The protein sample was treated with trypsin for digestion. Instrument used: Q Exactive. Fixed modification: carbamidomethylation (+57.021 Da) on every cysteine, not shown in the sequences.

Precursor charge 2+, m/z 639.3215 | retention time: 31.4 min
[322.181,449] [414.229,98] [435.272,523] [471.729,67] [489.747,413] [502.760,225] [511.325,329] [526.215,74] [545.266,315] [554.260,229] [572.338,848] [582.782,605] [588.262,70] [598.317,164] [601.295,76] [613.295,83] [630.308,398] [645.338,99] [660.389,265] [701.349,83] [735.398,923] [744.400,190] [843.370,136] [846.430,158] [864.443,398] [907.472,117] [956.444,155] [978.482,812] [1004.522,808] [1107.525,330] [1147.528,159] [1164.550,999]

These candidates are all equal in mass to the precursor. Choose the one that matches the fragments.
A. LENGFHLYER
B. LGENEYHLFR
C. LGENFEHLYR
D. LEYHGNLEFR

Candidate B, LGENEYHLFR.

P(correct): 0.99
Fragment assignments:
435.272: y3
489.747: y7++
526.215: b5-NH3
545.266: y8-H2O++
554.260: y8++
572.338: y4
582.782: y9++
630.308: prec-H2O++
735.398: y5
843.370: b7
846.430: y6-H2O
864.443: y6
956.444: b8
978.482: y7
1107.525: y8
1147.528: y9-NH3
1164.550: y9